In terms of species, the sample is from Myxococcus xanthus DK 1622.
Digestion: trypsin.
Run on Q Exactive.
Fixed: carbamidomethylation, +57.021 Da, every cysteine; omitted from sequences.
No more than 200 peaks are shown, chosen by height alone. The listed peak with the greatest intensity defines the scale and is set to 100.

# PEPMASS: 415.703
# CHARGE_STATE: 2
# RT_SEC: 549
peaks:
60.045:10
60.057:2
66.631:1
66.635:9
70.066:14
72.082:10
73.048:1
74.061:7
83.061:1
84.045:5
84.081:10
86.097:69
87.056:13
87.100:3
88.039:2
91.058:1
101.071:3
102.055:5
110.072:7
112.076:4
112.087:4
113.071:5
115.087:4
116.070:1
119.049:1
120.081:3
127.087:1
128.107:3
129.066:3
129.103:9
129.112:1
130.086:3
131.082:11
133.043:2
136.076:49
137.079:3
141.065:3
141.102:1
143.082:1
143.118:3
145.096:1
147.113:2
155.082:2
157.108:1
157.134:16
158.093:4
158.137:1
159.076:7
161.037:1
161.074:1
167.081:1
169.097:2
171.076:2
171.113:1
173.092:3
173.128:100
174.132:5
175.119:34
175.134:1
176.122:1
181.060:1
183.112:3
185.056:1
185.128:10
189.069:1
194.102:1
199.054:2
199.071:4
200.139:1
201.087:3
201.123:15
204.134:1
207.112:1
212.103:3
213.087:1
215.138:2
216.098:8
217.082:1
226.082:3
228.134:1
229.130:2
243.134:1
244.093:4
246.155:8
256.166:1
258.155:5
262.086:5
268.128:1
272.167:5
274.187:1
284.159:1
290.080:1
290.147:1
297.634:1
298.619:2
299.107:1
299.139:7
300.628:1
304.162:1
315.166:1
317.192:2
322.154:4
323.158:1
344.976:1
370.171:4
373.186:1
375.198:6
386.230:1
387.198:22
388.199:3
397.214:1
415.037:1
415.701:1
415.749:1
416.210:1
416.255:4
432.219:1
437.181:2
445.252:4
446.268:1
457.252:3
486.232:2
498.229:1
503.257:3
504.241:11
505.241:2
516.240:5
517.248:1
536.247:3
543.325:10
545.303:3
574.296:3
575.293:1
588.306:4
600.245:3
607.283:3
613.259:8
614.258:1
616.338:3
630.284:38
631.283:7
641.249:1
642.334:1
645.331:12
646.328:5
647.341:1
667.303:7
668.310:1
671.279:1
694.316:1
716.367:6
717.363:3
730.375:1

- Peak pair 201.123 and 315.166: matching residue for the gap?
  The residue mass of asparagine (N) is 114.043, which matches the gap of 114.043.

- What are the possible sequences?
  SLNEPDR, high

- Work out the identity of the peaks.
  175.12: y1, 290.15: y2, 387.20: y3, 516.24: y4, 630.28: y5, 201.12: b2, 315.17: b3, 157.11: y1-H2O, 158.09: y1-NH3, 370.17: y3-NH3, 498.23: y4-H2O, 613.26: y5-NH3, 183.11: b2-H2O, 60.05: a1, 173.13: a2, 415.70: prec²⁺, 200.14: internal-LN-CO, 213.09: internal-PD, 216.10: internal-NE-CO, 226.08: internal-NE-H2O, 228.13: internal-LN, 244.09: internal-NE, 70.07: imm(P), 84.05: imm(E-H2O), 86.10: imm(L/I), 87.06: imm(N), 88.04: imm(D), 102.06: imm(E), 112.09: imm(R-NH3), 129.11: imm(R), 87.10: imm(L/I)+i, 174.13: a2+i, 175.13: a2+2i, 176.12: y1+i, 388.20: y3+i, 517.25: y4+i, 614.26: y5-NH3+i, 631.28: y5+i

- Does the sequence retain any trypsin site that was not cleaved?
  None present.